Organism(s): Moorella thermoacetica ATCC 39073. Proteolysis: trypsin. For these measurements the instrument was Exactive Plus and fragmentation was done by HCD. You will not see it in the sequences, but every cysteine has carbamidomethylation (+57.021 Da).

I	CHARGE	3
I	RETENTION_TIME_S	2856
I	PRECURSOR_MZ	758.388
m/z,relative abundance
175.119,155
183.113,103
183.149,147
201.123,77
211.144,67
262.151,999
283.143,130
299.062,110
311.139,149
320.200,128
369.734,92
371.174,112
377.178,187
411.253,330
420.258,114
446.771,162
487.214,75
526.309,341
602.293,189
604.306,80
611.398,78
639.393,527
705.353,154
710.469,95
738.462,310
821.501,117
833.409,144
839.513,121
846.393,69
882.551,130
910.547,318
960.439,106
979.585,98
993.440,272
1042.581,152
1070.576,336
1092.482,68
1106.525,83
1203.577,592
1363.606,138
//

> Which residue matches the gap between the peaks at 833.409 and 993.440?
Spacing 160.031 -> cysteine (C) with carbamidomethylation, residue mass 160.031.

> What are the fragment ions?
175.119 (y1 +R), 262.151 (y2 +S), 377.178 (y3 +D), 604.306 (y5 +NL), 705.353 (y6 +T), 833.409 (y7 +Q), 993.440 (y8 +C), 1106.525 (y9 +L), 1203.577 (y10 +P), 602.293 (y10²⁺), 1363.606 (y11 +C), 526.309 (b6), 639.393 (b7 +I), 320.200 (b7²⁺), 738.462 (b8 +V), 369.734 (b8²⁺), 839.513 (b9 +T), 420.258 (b9²⁺), 910.547 (b10 +A), 1070.576 (b11 +C), 821.501 (b9-H2O), 411.253 (b9-H2O²⁺), 446.771 (b10-H2O²⁺), 611.398 (a7), 710.469 (a8), 882.551 (a10), 1042.581 (a11), 183.113 (internal VT-H2O), 183.149 (internal PL-CO), 201.123 (internal VT), 211.144 (internal PL), 371.174 (internal CPL)

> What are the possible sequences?
RAGAVAIVTACPLCQTNLDSR (confidence 99%)

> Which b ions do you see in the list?
b6, b7, b8, b9, b10 and b11.

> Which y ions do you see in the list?
y1, y2, y3, y5, y6, y7, y8, y9, y10 and y11.

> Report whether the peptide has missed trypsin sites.
Missed cleavages: 1; C-terminal to R1.

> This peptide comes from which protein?
Cysteine-rich domain-containing protein (Moth_1195, Q2RJ80), residues 221 to 241 (shared; other genes: 1).